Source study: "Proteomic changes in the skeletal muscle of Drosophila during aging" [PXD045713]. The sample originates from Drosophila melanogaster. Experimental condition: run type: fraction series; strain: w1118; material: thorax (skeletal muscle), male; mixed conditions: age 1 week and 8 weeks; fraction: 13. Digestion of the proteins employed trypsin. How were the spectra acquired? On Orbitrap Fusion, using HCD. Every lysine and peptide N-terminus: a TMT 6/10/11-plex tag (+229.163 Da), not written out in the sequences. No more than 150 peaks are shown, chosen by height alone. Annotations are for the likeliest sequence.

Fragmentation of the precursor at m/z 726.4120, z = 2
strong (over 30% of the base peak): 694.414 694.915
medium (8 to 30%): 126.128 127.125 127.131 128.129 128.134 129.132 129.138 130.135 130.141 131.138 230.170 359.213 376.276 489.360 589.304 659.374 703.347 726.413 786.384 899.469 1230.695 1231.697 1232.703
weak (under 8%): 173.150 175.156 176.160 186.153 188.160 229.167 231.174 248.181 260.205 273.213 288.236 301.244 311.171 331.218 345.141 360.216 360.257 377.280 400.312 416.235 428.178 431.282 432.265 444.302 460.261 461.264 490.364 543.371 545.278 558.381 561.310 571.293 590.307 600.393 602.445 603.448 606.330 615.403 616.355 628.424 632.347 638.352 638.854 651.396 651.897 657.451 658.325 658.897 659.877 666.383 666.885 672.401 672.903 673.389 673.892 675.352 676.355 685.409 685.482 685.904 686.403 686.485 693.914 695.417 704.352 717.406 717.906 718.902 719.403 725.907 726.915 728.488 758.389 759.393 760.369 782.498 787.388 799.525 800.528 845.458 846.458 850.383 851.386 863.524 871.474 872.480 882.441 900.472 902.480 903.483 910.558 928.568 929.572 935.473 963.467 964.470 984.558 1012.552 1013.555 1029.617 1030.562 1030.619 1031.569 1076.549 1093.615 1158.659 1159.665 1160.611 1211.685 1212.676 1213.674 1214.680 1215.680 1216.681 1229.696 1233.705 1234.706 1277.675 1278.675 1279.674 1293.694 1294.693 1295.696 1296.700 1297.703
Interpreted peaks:
* 376.276 = y1
* 489.360 = y2
* 602.445 = y3
* 863.524 = y5
* 432.265 = y5²⁺
* 1093.615 = y7
* 359.213 = b1
* 460.261 = b2
* 589.304 = b3
* 703.347 = b4
* 850.383 = b5
* 963.467 = b6
* 1076.549 = b7
* 685.482 = y4-CH4SO
* 799.525 = y5-CH4SO
* 928.568 = y6-CH4SO
* 1029.617 = y7-CH4SO
* 571.293 = b3-H2O
* 786.384 = b5-CH4SO
* 899.469 = b6-CH4SO
* 1012.552 = b7-CH4SO
* 331.218 = a1
* 561.310 = a3
* 675.352 = a4
* 935.473 = a6
* 694.414 = precursor-CH4SO²⁺
* 717.406 = precursor-H2O²⁺
* 726.413 = precursor²⁺
* 345.141 = int(TEN)
* 230.170 = whole tag
* 126.128 = reporter ion
* 127.125 = reporter ion
* 127.131 = reporter ion
* 128.129 = reporter ion
* 128.134 = reporter ion
* 129.132 = reporter ion
* 129.138 = reporter ion
* 130.135 = reporter ion
* 130.141 = reporter ion
* 131.138 = reporter ion
* 231.174 = whole tag M+1
* 360.216 = b1 M+1
* 377.280 = y1 M+1
* 461.264 = b2 M+1
* 490.364 = y2 M+1
* 590.307 = b3 M+1
* 603.448 = y3 M+1
* 676.355 = a4 M+1
* 686.485 = y4-CH4SO M+1
* 694.915 = precursor-CH4SO²⁺ M+1
* 695.417 = precursor-CH4SO²⁺ M+2
* 704.352 = b4 M+1
* 717.906 = precursor-H2O²⁺ M+1
* 726.915 = precursor²⁺ M+1
* 787.388 = b5-CH4SO M+1
* 800.528 = y5-CH4SO M+1
* 851.386 = b5 M+1
* 900.472 = b6-CH4SO M+1
* 929.572 = y6-CH4SO M+1
* 964.470 = b6 M+1
* 1013.555 = b7-CH4SO M+1
* 1030.619 = y7-CH4SO M+1
Suggested sequence: ETENM(+15.99)LIK [99%]
Mods: oxidation on M5
Molecular formula: C57[13C]8H112N12[15N]2O20S
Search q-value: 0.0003
Precursor neutral mass: 1450.809 Da